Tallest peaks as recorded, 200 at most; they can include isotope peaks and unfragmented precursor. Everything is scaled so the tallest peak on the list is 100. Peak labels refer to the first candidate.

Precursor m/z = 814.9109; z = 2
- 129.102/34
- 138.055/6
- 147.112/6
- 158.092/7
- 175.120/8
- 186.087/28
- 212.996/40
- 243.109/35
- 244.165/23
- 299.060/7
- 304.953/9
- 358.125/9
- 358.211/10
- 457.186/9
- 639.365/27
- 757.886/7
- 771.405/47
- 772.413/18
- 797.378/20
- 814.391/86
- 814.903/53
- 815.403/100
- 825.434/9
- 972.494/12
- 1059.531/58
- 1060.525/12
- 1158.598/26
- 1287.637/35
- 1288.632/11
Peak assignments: 175.120 y1 +R; 639.365 y5; 825.434 y7 +AD; 972.494 y8 +F; 1059.531 y9 +S; 1158.598 y10 +V; 1287.637 y11 +E; 757.886 y14(2+) +AGV; 186.087 b2 +NA; 243.109 b3 +G; 158.092 a2; 814.903 parent(2+); 815.403 parent(2+) M+1; 1060.525 y9 M+1; 1288.632 y11 M+1
Leading candidate: NAGVEVSFADAHKQR
Reliability: 99%
Other contenders: n/a
PTMs: none
Molecular formula: C69H109N23O23
Monoisotopic mass: 1627.8067 Da
Intensity explained: 57%
From protein: RRM domain-containing protein (DPMN_096810, A0A9D4L936)
Taxon: Dreissena polymorpha
Precursor neutral mass: 1627.807 Da
Order not fixed by the main ion series: A9-D10, A11-Q14

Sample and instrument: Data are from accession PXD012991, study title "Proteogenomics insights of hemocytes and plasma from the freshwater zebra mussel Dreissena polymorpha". The biological material was derived from Dreissena polymorpha. Protease: trypsin. MS instrument: Q Exactive.